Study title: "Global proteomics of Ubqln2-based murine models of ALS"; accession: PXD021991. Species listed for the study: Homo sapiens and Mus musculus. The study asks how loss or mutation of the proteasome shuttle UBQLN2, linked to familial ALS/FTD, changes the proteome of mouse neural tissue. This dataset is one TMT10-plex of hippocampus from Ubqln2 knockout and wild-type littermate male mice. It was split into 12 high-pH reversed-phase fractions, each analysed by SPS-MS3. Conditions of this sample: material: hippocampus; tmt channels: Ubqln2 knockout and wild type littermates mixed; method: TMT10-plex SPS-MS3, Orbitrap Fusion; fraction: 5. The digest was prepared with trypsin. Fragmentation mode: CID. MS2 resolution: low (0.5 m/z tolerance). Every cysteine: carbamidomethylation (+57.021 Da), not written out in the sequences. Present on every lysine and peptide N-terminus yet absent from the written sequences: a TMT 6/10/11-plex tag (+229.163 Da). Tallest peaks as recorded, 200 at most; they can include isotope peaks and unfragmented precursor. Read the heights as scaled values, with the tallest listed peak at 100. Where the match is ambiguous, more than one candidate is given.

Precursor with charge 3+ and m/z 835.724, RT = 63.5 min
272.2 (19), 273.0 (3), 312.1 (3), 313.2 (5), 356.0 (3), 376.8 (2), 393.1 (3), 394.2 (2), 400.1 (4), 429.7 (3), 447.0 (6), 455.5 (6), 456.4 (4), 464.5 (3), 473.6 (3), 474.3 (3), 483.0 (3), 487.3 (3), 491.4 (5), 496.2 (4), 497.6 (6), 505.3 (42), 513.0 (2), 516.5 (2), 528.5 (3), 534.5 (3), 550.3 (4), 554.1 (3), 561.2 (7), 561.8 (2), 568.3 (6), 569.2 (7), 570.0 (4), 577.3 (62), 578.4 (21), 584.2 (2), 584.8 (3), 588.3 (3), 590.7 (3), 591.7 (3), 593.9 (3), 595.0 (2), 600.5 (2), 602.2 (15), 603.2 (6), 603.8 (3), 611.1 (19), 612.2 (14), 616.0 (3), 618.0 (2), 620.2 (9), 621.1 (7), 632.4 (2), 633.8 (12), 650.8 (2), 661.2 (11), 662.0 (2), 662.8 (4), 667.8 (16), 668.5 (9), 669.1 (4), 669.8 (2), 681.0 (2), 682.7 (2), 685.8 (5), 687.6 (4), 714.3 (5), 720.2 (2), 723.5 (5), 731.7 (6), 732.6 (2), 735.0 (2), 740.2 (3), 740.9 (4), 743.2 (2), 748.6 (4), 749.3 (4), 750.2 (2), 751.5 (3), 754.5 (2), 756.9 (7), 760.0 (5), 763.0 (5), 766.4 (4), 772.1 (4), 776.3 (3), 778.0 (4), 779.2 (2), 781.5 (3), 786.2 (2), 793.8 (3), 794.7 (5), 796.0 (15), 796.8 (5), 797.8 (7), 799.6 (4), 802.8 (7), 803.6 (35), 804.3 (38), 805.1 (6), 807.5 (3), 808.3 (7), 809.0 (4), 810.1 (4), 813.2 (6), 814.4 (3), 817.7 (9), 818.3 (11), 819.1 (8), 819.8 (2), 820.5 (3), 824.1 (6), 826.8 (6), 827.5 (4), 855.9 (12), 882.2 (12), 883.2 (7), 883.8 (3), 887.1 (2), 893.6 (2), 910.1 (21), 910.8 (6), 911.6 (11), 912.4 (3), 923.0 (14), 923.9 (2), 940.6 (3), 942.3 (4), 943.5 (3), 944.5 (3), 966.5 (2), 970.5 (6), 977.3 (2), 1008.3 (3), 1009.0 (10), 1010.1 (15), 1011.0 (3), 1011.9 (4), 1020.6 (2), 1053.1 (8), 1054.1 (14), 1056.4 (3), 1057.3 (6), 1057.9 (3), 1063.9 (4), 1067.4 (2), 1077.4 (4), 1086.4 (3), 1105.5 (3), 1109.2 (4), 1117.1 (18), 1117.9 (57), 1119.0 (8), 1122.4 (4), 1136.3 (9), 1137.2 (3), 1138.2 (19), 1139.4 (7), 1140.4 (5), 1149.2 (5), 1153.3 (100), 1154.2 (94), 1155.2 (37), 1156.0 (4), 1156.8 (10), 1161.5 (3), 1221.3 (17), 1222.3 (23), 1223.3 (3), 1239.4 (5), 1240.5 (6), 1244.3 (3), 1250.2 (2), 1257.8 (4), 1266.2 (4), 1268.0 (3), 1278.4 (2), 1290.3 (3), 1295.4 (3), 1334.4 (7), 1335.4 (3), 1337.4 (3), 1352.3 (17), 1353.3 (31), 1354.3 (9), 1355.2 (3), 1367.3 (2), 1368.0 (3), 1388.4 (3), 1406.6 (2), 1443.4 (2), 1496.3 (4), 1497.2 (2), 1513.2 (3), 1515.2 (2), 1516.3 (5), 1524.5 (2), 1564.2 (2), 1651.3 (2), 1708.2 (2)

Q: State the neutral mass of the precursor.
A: Taking the proton mass 1.00728 off the m/z and then multiplying by 3 gives 2504.150 Da.

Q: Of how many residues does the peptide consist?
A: A total of 20 residues.

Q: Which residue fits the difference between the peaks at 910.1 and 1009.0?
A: Gap of 98.9 observed, consistent with residue mass 99.1 for valine (V).

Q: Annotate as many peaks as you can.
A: 661.2 [y5]; 1153.3 [y10]; 577.3 [y10 2+]; 1266.2 [y11 +I]; 633.8 [y11 2+]; 1367.3 [y12 +T]; 1496.3 [y13 +E]; 393.1 [b1 +Y]; 681.0 [b4 +SNS]; 796.0 [b5 +D]; 910.1 [b6 +N]; 1009.0 [b7 +V]; 505.3 [b7 2+]; 1138.2 [b8 +E]; 1239.4 [b9 +T]; 620.2 [b9 2+]; 1352.3 [b10 +I]; 923.0 [b15 2+]; 1053.1 [b17 2+ +ME]; 1117.9 [b18 2+ +E]; 1221.3 [b9-H2O]; 1222.3 [b9-NH3]; 667.8 [b10-H2O 2+]; 1156.8 [b19-H2O 2+]; 882.2 [a6]; 662.0 [y5 13C]; 796.8 [b5 13C]; 1223.3 [b9-NH3 13C]; 1497.2 [y13 13C]

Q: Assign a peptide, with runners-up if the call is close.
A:
* YSNSDNVETIPNSGHMEEPR (near certain)